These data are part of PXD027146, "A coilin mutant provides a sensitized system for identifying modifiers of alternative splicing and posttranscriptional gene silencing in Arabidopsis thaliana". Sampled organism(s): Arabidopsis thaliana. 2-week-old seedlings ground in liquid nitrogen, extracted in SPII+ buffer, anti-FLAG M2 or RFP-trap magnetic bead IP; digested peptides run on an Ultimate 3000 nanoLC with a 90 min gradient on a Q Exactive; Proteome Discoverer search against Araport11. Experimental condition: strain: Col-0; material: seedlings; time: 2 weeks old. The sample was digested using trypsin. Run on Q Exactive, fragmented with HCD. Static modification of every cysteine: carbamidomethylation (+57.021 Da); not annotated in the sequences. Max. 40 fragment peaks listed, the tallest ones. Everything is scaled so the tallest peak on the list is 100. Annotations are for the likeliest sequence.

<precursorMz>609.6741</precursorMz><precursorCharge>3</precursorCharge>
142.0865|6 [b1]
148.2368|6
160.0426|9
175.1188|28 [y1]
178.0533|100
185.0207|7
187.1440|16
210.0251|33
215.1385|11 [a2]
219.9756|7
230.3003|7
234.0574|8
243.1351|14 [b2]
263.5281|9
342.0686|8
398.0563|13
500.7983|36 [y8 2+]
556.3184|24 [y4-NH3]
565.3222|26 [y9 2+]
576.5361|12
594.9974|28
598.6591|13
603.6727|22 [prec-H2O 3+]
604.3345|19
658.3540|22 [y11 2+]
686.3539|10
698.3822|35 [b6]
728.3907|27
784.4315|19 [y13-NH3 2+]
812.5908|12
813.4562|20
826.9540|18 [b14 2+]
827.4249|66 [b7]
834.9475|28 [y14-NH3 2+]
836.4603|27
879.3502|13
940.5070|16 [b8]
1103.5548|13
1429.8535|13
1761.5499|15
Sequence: (ac)-VTIRADEISNIIRER, 99%
Mass error: -0.3 ppm | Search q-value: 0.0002 | Taxon: Arabidopsis thaliana